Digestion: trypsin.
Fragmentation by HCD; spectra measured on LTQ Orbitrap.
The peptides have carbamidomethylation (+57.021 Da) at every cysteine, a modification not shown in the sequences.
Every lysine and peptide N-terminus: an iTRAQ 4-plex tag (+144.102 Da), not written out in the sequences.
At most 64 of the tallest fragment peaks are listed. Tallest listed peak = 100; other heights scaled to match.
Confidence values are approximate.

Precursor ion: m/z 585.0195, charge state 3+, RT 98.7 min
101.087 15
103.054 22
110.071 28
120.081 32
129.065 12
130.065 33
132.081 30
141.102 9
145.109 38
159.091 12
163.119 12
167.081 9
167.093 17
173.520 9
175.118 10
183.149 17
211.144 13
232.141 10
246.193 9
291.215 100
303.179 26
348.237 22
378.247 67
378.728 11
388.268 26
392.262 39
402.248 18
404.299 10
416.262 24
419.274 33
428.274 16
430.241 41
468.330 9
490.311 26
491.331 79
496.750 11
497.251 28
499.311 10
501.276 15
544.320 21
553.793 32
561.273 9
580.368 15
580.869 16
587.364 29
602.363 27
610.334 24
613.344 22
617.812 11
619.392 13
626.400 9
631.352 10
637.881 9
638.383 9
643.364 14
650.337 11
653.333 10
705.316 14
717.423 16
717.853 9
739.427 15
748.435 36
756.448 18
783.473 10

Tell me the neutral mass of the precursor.
1752.037 Da. Working: subtract the proton mass 1.00728 from the m/z, then multiply by 3.

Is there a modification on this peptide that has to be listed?
No reportable modification.

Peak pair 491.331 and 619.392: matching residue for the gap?
Gap 128.061: glutamine (Q), residue mass 128.059.

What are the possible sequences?
IPLLSDLTHQISK, secure, 99%

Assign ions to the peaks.
291.22 y(1); 378.25 y(2); 491.33 y(3); 619.39 y(4); 756.45 y(5); 378.73 y(5)^2; 643.36 y(10)^2; 748.44 y(12)^2; 468.33 b(3); 783.47 b(6); 602.36 y(4)-NH3; 739.43 y(5)-NH3; 110.07 imm. H; 145.11 tag ion

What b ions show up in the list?
b3 and b6.